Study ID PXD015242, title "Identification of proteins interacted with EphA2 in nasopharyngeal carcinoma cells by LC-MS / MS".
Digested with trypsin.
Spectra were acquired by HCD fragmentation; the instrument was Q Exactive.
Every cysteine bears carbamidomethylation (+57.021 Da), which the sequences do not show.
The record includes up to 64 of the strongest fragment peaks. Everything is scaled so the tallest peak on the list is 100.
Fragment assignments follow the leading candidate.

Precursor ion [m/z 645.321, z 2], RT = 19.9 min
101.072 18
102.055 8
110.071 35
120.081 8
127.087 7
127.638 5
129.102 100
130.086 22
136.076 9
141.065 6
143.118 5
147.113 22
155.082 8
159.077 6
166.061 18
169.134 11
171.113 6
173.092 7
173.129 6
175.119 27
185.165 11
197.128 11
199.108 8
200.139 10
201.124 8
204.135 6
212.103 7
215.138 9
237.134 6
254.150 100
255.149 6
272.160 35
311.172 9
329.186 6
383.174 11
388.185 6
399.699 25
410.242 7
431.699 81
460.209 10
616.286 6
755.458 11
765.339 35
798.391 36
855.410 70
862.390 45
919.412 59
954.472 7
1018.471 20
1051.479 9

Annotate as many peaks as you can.
175.119 y1+, 765.339 y6+, 383.174 y6++, 862.390 y7+, 431.699 y7++, 919.412 y8+, 460.209 y8++, 1018.471 y9+, 159.077 b2+, 272.160 b3+, 798.391 y7-CH4SO+, 399.699 y7-CH4SO++, 855.410 y8-CH4SO+, 141.065 b2-H2O+, 254.150 b3-H2O+, 410.242 b5-H2O+, 127.087 int GP-CO, 155.082 int GP, 173.129 int SI-CO, 201.124 int SI

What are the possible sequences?
ASIVGPPM(ox)SCVR (prob. 0.99)

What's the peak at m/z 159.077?
That's b2+ at m/z 159.077, in other words the first 2 residues (AS), charge 1+.

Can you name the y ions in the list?
y1, y6, y7, y8 and y9.

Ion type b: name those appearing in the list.
b2 and b3.

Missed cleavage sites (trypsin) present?
None present.